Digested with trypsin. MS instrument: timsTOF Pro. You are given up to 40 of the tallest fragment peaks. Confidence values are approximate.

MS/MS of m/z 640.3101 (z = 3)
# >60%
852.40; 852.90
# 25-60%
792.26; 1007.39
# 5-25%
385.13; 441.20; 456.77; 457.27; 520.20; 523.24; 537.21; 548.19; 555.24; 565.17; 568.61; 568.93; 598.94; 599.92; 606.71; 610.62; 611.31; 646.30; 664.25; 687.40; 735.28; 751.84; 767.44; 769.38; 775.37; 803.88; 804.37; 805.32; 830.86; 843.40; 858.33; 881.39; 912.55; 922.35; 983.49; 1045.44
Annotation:
ion	m/z
int. PGDD	385.13
y8++	456.77
y8++ 13C	457.27
int. PGDDY	548.19
y15+++	568.61
y6	687.40
y13++	775.37
y14++	803.88
y15-H2O++	843.40
y15++	852.40
y15++ 13C	852.90
y8	912.55
b9	1007.39
Best candidate: SKPGDDYEDPKDLQAIK 90%
Bond coverage: 5 of 16